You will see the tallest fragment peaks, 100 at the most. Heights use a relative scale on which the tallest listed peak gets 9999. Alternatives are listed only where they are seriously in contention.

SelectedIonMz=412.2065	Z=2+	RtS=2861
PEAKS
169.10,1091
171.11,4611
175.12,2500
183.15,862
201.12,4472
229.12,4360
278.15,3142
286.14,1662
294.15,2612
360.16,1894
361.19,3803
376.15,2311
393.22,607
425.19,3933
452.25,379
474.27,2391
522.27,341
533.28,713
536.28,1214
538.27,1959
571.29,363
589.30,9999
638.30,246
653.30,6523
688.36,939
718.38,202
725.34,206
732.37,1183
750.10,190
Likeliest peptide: AVDIMM(ox)K
ID confidence: low
Alternative assignments: AVDIM(ox)MK - low
Protein match: Inter-alpha-trypsin inhibitor heavy chain H3 (LOC106565822, A0A1S3LD30)
Position in protein: 379-385
Species: Salmo salar
Observed mass: 822.398 Da
Peak labels (first sequence):
294.15  y2
425.19  y3
538.27  y4
653.30  y5
171.11  b2
286.14  b3
361.19  y3-CH4SO
474.27  y4-CH4SO
589.30  y5-CH4SO
688.36  y6-CH4SO
360.16  int DIM

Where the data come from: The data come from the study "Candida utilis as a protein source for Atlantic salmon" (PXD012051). Derived from Salmo salar. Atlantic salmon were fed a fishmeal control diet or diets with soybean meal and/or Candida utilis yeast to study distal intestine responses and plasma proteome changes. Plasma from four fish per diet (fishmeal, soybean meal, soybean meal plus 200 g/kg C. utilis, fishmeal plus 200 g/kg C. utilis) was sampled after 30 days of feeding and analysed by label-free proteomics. Experimental condition: material: blood plasma. The sample was digested using trypsin. Instrument for these spectra: Q Exactive.